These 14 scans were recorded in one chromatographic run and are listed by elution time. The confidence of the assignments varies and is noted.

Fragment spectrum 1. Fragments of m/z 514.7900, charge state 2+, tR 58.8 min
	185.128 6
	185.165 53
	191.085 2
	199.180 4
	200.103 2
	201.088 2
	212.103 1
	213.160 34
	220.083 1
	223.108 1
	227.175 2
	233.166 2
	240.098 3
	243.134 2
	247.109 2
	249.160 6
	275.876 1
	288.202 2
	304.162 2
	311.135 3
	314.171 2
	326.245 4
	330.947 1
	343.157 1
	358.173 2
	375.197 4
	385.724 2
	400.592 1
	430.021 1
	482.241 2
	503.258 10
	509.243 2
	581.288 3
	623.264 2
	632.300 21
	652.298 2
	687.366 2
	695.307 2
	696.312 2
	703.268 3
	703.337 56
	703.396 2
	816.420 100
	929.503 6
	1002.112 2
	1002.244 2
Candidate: VIIAEQAER
Certainty: confident
Residues whose order the peaks leave open: E8-R9
Fragment ions:
internal IA 185.128
a2 185.165
internal II-CO 199.180
internal QA 200.103
internal AE 201.088
b2 213.160
internal II 227.175
y2 304.162
internal IAE 314.171
b3 326.245
y3-NH3 358.173
y3 375.197
y4 503.258
y5 632.300
y6 703.337
y7 816.420
y8 929.503

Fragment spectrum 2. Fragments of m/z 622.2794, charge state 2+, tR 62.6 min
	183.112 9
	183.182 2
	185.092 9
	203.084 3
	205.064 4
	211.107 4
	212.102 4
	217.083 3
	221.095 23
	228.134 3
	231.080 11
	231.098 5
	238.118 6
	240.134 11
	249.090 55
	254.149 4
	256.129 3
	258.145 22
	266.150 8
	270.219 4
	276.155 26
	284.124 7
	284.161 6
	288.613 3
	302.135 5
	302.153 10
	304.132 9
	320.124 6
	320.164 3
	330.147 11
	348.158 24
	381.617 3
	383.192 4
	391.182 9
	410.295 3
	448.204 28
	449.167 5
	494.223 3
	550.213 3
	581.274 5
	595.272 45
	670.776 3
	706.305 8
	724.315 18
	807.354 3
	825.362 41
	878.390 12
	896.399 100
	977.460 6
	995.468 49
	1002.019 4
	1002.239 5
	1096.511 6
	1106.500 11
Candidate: M(ox)TVATEFGDEK
Certainty: confident
Residues whose order the peaks leave open: E10-K11
Fragment ions:
b2-CH4SO 185.092
a2 221.095
b2-H2O 231.080
internal TE 231.098
b2 249.090
y2-H2O 258.145
y2 276.155
internal ATE-H2O 284.124
b3-CH4SO 284.161
internal ATE 302.135
internal FGD 320.124
a3 320.164
b3-H2O 330.147
b3 348.158
y3 391.182
y4 448.204
internal EFGD 449.167
y5 595.272
y6-H2O 706.305
y6 724.315
y7-H2O 807.354
y7 825.362
y8-H2O 878.390
y8 896.399
y9-H2O 977.460
y9 995.468
y10 1096.511

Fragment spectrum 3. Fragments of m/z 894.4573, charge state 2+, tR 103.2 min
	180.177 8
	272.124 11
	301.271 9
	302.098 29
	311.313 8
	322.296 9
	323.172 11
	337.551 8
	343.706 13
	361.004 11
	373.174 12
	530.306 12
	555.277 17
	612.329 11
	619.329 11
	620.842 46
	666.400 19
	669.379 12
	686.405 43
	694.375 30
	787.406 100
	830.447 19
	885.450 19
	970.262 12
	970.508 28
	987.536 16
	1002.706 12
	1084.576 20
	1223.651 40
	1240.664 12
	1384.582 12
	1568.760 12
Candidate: VDGEFPGVSVDAGGGLRR
Certainty: fairly confident
Residues whose order the peaks leave open: V1-D2, P6-V8, S9-D11, A12-R18
Fragment ions:
b3 272.124
internal DGE 302.098
internal SVDA 373.174
internal PGVSVD 555.277
y13-NH3(2+) 612.329
y13(2+) 620.842
y7-NH3 669.379
y7 686.405
y14(2+) 694.375
y16(2+) 787.406
parent-H2O(2+) 885.450
y10-NH3 970.508
y10 987.536
y13-NH3 1223.651
y13 1240.664

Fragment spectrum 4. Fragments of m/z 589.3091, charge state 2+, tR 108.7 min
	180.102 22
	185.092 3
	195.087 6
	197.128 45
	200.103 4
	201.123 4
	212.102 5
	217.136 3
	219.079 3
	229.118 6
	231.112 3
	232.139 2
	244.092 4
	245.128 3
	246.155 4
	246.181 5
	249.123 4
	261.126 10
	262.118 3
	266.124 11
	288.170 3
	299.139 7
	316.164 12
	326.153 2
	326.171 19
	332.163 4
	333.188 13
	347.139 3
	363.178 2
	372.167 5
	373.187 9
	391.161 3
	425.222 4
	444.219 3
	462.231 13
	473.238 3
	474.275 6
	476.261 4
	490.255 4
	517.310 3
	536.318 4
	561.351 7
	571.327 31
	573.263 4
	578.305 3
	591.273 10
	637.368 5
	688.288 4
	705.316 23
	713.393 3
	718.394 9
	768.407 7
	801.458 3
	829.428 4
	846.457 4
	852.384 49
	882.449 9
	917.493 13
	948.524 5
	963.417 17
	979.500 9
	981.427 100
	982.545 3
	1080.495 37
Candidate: IM(ox)AQFPPMVK
Certainty: fairly confident
Residues whose order the peaks leave open: I1-M2, P7-M8, V9-K10
Fragment ions:
b2-CH4SO 197.128
y2 246.181
b2 261.126
b3 332.163
y4 474.275
y5 571.327
y6 718.394
y7-NH3 829.428
y7 846.457
y8 917.493
Looks chimeric with: AEPNMTTIFR (2+, m/z 590.29): y4 536.318, y5 637.368, y6 768.407, y7 882.449, y8 979.500

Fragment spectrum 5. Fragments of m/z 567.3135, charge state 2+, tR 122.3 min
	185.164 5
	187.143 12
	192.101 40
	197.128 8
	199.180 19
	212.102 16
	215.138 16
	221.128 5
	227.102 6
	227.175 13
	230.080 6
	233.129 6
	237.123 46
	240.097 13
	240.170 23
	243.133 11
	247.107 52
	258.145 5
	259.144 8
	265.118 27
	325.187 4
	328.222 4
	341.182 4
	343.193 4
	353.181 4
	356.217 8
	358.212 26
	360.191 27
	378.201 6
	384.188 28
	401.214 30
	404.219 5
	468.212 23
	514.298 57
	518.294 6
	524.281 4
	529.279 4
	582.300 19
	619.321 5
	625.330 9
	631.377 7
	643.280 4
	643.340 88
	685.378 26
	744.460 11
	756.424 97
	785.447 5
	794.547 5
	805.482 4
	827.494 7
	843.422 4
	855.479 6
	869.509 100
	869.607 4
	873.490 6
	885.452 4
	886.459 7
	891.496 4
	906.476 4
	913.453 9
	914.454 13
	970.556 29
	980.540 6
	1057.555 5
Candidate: YTLLELPER
Certainty: confident
Residues whose order the peaks leave open: P7-R9
Fragment ions:
internal TL-CO 187.143
internal TL-H2O 197.128
internal LL-CO 199.180
internal TL 215.138
internal PE 227.102
internal LL 227.175
a2 237.123
internal LE 243.133
b2-H2O 247.107
b2 265.118
internal TLL 328.222
internal LLE 356.217
b3-H2O 360.191
b3 378.201
y3-NH3 384.188
y3 401.214
y4 514.298
y5-H2O 625.330
y5 643.340
y6 756.424
y7 869.509
y8 970.556

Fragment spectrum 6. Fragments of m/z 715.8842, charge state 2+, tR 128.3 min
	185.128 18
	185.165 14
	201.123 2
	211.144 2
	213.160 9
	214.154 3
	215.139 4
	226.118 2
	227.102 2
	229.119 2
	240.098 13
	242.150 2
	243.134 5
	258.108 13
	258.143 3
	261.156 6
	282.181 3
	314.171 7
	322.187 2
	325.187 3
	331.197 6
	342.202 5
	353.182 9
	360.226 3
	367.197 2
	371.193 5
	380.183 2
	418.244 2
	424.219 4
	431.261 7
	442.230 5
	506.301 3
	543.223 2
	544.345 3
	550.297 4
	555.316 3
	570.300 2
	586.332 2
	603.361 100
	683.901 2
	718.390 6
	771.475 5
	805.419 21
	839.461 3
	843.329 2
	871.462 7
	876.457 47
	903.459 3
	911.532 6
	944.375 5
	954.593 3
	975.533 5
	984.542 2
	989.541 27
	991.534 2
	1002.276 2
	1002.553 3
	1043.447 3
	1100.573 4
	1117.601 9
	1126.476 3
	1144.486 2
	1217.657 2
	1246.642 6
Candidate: ALEQLASDPALFR
Certainty: confident
Residues whose order the peaks leave open: A1-L2, P9-L11, F12-R13
Fragment ions:
b2 185.128
internal QL-CO 214.154
internal LE-CO 215.139
internal EQ-H2O 240.098
internal QL 242.150
internal LE 243.134
internal EQ 258.108
internal PAL 282.181
b3 314.171
y2 322.187
internal LEQ-H2O 353.182
internal LEQ 371.193
y3-NH3 418.244
b4-H2O 424.219
b4 442.230
y10-H2O(2+) 550.297
b5 555.316
y5-NH3 586.332
y5 603.361
y6 718.390
y7 805.419
y8 876.457
y9 989.541
y10-NH3 1100.573
y10 1117.601
y11 1246.642
Looks chimeric with: IVELGM(ox)GGLLAVNK (2+, m/z 715.41): b2 213.160, y2 261.156, b3 342.202, y3 360.226, y4 431.261, y5 544.345, y8 771.475, y10 975.533, y12 1217.657

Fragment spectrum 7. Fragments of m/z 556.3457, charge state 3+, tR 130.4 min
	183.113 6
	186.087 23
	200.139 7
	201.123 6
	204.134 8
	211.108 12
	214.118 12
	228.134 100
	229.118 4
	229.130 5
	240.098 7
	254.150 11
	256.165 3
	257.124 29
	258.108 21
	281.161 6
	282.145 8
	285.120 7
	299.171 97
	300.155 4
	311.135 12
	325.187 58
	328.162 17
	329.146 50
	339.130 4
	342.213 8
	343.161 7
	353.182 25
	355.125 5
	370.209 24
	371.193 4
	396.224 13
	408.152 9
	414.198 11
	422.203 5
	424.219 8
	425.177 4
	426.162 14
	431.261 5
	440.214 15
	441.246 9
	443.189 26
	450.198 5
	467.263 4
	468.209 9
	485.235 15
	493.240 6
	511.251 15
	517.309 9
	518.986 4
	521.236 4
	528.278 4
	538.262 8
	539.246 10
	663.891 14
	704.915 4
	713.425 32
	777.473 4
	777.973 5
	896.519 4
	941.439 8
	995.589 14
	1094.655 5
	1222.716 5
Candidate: IKVTLRPSILDVQGK
Certainty: fairly confident
Residues whose order the peaks leave open: T4-D11, V12-Q13, G14-K15
Fragment ions:
y2 204.134
y4 431.261
y5-H2O 528.278
y12(2+) 663.891
y13-NH3(2+) 704.915
y13(2+) 713.425
y14(2+) 777.473
y14(2+) 13C 777.973

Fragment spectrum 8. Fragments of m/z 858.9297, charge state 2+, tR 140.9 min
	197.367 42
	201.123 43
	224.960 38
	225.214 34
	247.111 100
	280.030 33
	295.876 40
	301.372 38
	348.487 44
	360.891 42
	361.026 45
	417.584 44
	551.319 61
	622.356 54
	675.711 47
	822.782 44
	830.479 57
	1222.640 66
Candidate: VM(ox)TFSEAAELAYLGAK
Certainty: fairly confident
Residues whose order the peaks leave open: V1-M2, T3-F4, S5-L10, Y12-K16
Fragment ions:
y2-NH3 201.123
b2 247.111
y5 551.319
y6 622.356
y12 1222.640

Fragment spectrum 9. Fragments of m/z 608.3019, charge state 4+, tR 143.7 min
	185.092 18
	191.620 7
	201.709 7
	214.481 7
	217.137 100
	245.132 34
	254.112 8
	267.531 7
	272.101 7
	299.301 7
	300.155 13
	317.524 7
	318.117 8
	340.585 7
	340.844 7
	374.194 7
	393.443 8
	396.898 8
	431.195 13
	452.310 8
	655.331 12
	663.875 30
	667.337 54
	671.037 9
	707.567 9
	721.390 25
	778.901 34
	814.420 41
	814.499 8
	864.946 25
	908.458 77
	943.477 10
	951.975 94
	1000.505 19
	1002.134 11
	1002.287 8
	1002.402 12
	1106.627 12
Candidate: MLADPSSTADDFSRPGHIFPLR
Certainty: fairly confident
Residues whose order the peaks leave open: M1-L2, A3-D4, F12-R22
Fragment ions:
internal PS 185.092
a2 217.137
b2 245.132
internal LAD 300.155
b4 431.195
y11(2+) 663.875
y18(3+) 667.337
y12(2+) 721.390
y13(2+) 778.901
y14(2+) 814.420
y15(2+) 864.946
y16(2+) 908.458
y17(2+) 951.975
y18(2+) 1000.505

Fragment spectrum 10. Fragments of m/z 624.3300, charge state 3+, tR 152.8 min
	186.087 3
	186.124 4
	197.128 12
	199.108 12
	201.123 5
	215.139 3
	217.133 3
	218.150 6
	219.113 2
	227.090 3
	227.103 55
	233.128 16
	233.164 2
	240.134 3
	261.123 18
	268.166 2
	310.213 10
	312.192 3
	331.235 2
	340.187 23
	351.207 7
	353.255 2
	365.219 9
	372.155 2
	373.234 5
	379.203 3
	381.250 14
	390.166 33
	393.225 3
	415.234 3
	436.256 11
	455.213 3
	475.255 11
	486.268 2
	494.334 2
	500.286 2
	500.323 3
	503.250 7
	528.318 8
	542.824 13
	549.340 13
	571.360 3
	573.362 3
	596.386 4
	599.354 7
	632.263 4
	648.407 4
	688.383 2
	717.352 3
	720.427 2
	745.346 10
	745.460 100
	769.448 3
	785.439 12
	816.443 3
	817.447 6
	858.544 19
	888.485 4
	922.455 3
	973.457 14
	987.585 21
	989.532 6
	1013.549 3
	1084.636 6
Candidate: GRSDESLLDLPDLELAK
Certainty: fairly confident
Residues whose order the peaks leave open: G1-S6, L13-E14, A16-K17
Fragment ions:
y2-NH3 201.123
y2 218.150
y3 331.235
y7(2+) 393.225
y5 573.362
b6 632.263
y6 688.383
a7 717.352
b7 745.346
y7 785.439
b9 973.457
y9 1013.549

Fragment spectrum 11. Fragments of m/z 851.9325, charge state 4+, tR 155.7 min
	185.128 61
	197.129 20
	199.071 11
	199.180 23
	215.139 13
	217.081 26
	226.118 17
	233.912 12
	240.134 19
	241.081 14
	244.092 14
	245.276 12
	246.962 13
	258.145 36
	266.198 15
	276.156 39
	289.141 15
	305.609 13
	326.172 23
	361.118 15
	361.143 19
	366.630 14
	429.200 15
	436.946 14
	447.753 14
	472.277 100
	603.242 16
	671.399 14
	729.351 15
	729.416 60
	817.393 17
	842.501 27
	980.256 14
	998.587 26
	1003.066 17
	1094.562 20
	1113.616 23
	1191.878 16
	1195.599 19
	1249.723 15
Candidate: ALISEEGFAVAEKAEETEKMQDGVIGSLPVEK
Certainty: fairly confident
Residues whose order the peaks leave open: A1-L2, I3-E12, K13-Q21, G23-V24, G26-L28, P29-V30, E31-K32
Fragment ions:
b2 185.128
internal PV 197.129
internal SE-H2O 199.071
internal SE 217.081
internal QD 244.092
y2-H2O 258.145
y2 276.156
internal PVE 326.172
y4 472.277
y7 729.416
y8 842.501
y10 998.587
y20(2+) 1094.562
y11 1113.616

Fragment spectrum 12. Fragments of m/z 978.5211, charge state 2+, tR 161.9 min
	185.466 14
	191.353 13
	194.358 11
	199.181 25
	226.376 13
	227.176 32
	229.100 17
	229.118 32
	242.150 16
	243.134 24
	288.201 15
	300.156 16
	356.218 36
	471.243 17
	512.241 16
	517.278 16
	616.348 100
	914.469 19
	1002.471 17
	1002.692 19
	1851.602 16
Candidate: ILELDTALQDEVPMLQK
Certainty: tentative
Fragment ions:
a2 199.181
b2 227.176
internal PM 229.100
internal LD 229.118
internal LQ 242.150
internal LE 243.134
b3 356.218
y8-H2O(2+) 471.243
y5 616.348

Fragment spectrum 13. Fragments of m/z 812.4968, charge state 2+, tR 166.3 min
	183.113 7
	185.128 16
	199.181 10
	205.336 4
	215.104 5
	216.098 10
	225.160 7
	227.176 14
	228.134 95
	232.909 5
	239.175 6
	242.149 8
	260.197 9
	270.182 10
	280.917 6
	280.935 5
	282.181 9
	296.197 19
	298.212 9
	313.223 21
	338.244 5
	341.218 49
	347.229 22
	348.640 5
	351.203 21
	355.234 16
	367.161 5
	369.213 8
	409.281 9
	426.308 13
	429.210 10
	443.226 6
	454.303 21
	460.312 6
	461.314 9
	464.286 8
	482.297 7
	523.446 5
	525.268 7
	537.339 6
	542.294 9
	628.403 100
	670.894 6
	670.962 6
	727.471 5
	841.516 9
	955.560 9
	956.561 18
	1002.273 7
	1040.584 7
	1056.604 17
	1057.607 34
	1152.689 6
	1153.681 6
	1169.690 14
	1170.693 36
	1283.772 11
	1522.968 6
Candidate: GVALLLTNNVPALSLK as its M+1 isotope
Certainty: fairly confident
Residues whose order the peaks leave open: G1-A3, P11-A12, L15-K16
Fragment ions:
internal AL 185.128
internal LL-CO 199.181
internal TN 216.098
internal LL 227.176
b3 228.134
y2 260.197
internal PAL 282.181
internal ALL 298.212
a4 313.223
b4 341.218
y3 347.229
internal PALS 369.213
a5 426.308
internal TNNV 429.210
internal LTNN 443.226
b5 454.303
y4 460.312
internal PALSL 482.297
y6 628.403
y7 727.471
y8 841.516
y9 955.560
y9 13C 956.561
y10 1056.604
y10 13C 1057.607
y11 1169.690
y11 13C 1170.693

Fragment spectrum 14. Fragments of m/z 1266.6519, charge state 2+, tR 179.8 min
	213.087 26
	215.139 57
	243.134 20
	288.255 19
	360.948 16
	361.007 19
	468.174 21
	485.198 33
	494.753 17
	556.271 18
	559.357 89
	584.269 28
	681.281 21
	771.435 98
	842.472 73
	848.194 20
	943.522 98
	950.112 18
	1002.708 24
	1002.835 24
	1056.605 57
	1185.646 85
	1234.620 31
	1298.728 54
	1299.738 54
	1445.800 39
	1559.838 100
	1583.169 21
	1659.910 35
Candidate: ELFPDGTNVNFLEITAPDALSIR
Certainty: fairly confident
Residues whose order the peaks leave open: E1-L2, F3-V9, P17-D18, A19-R23
Fragment ions:
internal PD 213.087
a2 215.139
b2 243.134
internal PDGTN 485.198
y5 559.357
b5-H2O 584.269
y7 771.435
y8 842.472
y9 943.522
y10 1056.605
y11 1185.646
y12 1298.728
y12 13C 1299.738
y13 1445.800
y14 1559.838

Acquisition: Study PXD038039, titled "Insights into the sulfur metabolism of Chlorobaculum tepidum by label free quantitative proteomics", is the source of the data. Species of origin: Chlorobaculum tepidum TLS. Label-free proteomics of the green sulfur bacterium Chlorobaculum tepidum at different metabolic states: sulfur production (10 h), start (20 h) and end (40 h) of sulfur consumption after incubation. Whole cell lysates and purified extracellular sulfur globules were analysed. The sample: material: whole cell lysate; time: 40 hours post incubation. Enzymatic digestion was performed using trypsin. MS/MS fragmentation: HCD.